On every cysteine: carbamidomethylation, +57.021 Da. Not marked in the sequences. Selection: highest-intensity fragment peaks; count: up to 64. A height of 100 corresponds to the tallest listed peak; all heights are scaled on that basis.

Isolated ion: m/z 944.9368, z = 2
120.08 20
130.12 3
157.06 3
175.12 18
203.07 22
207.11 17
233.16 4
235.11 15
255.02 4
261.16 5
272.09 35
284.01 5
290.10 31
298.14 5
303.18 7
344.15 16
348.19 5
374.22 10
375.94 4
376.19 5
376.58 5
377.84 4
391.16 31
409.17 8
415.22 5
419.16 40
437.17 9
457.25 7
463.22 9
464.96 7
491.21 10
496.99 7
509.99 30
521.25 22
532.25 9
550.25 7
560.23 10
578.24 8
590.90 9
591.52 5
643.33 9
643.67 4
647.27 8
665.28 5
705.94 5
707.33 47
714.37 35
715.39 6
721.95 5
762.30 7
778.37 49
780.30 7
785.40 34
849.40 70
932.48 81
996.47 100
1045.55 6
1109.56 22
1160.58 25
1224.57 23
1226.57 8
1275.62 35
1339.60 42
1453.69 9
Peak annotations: y1 at 175.12 | y2 at 303.18 | y3 at 374.22 | y4 at 521.25 | y5 at 707.33 | y6 at 778.37 | y7 at 849.40 | y8 at 996.47 | y9 at 1109.56 | y10 at 1224.57 | y11 at 1339.60 | b2 at 203.07 | b3 at 290.10 | b4 at 437.17 | b5 at 550.25 | b6 at 665.28 | b7 at 780.30 | y4-64 at 457.25 | y5-64 at 643.33 | y6-64 at 714.37 | y7-64 at 785.40 | y8-64 at 932.48 | y9-64 at 1045.55 | y10-64 at 1160.58 | y11-64 at 1275.62 | b3-18 at 272.09 | b4-18 at 419.16 | b5-18 at 532.25 | b6-18 at 647.27 | b7-18 at 762.30 | a4 at 409.17 | internal SF-28 at 207.11 | internal FL-28 at 233.16 | internal SF at 235.11 | internal FL at 261.16 | internal LDD at 344.15 | internal SFL at 348.19 | internal FLD at 376.19 | internal DSFL at 463.22 | internal FLDD at 491.21 | F immonium at 120.08
Peptide candidates:
- SDSFLDDIFAAWM[Oxidation]AQR (0.99)
Calculated mass: 1887.8461 Da | Precursor mass error: +6.8 ppm | Cleavages seen: 14 of 15 | From protein: Deoxyribonuclease-2-beta (DNASE2B, Q8WZ79) | Protein positions: 243-258 | Protein's organism: Homo sapiens | Observed mass: 1887.859 Da | Order taken from the database: S1-D2

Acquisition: The sample under study is from Homo sapiens. The enzyme used for digestion was trypsin. Fragmentation mode: HCD.